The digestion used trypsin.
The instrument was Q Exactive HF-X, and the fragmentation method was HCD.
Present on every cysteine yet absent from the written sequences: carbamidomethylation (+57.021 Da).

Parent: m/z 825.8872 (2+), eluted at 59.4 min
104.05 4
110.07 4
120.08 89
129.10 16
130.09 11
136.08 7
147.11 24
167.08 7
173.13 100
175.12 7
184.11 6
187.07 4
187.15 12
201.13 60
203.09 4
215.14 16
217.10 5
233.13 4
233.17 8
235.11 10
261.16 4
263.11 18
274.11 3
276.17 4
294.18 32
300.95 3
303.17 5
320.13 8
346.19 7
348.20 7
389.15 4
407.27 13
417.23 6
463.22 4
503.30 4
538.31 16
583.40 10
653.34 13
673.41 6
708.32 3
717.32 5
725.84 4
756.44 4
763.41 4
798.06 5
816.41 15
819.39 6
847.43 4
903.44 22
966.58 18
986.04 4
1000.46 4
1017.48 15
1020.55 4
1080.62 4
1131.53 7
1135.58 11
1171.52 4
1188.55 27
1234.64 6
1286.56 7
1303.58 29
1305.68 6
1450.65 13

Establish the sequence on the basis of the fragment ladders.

Converting the precursor at m/z 825.8872 (2+) to neutral mass gives 1649.760 Da.

The y ladder begins at 19.018 (water plus a proton) and is read from the C-terminus:
y1 147.11: +128.09 = K
y2 294.18: +147.07 = F
y3 407.27: +113.09 = L/I
y4 538.31: +131.04 = M
y5 653.34: +115.03 = D
y6 816.41: +163.07 = Y
y7 903.44: +87.03 = S
y8 1017.48: +114.04 = N
y9 1131.53: +114.05 = N
y10 1188.55: +57.02 = G
y11 1303.58: +115.03 = D
y12 1450.65: +147.07 = F
How far from the last y ion to MH+? 200.12 = a gap consistent with L/I + S, or T + V

We read the b series from the N-terminus, starting from a proton (1.007):
b2 201.13: +200.12 = a gap consistent with L/I + S, or T + V
b3 348.20: +147.07 = F
b4 463.22: +115.02 = D

These singly charged ions give only part of the sequence: <gap 200.12>FDGNNSYDMLFK. Read L as L or I.

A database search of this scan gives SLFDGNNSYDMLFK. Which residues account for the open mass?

SL accounts for the 200.12 gap (calc. 200.116).
Whole peptide: calculated 1649.740 Da, measured 1649.760.

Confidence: 0.99
Assigned peaks: 104.05 [imm(M)]; 120.08 [imm(F)]; 129.10 [y1-H2O]; 130.09 [y1-NH3]; 136.08 [imm(Y)]; 147.11 [y1]; 173.13 [a2]; 201.13 [b2]; 233.17 [LF-CO internal]; 235.11 [FD-CO internal]; 261.16 [LF internal]; 263.11 [FD internal]; 276.17 [y2-H2O]; 294.18 [y2]; 320.13 [FDG internal]; 348.20 [b3]; 407.27 [y3]; 463.22 [b4]; 538.31 [y4]; 653.34 [y5]; 717.32 [y12-NH3++]; 816.41 [y6]; 903.44 [y7]; 1000.46 [y8-NH3]; 1017.48 [y8]; 1131.53 [y9]; 1171.52 [y10-NH3]; 1188.55 [y10]; 1286.56 [y11-NH3]; 1303.58 [y11]; 1450.65 [y12]
Probably co-isolated: TLMAVDSAVMVIDSAK (2+), giving 215.14 [b2]; 346.19 [b3]; 763.41 [y7]; 1020.55 [y10]; 1135.58 [y11]; 1305.68 [y13]